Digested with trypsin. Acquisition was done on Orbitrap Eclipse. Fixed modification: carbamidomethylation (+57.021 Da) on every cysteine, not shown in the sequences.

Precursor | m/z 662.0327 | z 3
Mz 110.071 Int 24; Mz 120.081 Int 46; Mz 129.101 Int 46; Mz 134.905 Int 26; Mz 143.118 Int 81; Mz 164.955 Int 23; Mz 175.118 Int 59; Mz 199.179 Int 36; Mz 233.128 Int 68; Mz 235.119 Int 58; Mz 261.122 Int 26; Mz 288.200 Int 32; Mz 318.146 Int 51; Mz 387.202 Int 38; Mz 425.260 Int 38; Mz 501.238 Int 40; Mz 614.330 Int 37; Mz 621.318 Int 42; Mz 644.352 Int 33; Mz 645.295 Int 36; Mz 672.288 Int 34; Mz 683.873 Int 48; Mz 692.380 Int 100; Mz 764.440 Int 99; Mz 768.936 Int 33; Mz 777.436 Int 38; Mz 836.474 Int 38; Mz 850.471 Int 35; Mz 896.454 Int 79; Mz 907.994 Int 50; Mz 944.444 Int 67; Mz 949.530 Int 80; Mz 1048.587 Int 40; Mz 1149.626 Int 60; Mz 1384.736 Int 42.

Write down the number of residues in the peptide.
Length: 18 residues.

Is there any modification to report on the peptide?
No.

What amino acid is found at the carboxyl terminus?
That is arginine (R).

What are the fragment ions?
175.118: y1 | 288.200: y2 | 425.260: y3 | 764.440: y6 | 949.530: y8 | 1048.587: y9 | 692.380: y12²⁺ | 777.436: y14²⁺ | 1149.626: b11 | 683.873: y12-NH3²⁺ | 143.118: a2 | 233.128: PY-CO internal | 235.119: PH internal | 261.122: PY internal | 318.146: PYG internal | 110.071: imm(H)

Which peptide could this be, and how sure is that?
1. AVPYGLPHTVNAPLEHLR [0.99]